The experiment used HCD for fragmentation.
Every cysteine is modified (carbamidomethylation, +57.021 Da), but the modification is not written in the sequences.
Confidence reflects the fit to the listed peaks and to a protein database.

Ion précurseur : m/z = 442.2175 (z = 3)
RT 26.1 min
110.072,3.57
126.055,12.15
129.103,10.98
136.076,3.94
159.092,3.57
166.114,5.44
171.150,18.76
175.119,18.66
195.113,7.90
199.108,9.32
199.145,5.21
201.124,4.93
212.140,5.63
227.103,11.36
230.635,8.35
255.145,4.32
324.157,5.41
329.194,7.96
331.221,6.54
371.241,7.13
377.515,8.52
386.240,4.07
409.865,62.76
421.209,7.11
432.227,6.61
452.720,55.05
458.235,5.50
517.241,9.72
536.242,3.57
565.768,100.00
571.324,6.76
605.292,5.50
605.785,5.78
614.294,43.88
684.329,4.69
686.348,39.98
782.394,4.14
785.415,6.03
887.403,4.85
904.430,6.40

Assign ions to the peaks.
175.119 -> y1 | 331.221 -> y2 | 166.114 -> y2++ | 230.635 -> y3++ | 904.430 -> y7 | 452.720 -> y7++ | 517.241 -> y8++ | 565.768 -> y9++ | 377.515 -> y9+++ | 614.294 -> y10++ | 409.865 -> y10+++ | 195.113 -> b2 | 421.209 -> b4 | 887.403 -> y7-NH3 | 605.292 -> y10-H2O++ | 605.785 -> y10-NH3++ | 199.108 -> internal PE-CO | 227.103 -> internal PE | 324.157 -> internal PPE

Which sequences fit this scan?
PPPEPMSEERR
Confidence: confident
Next best: n/a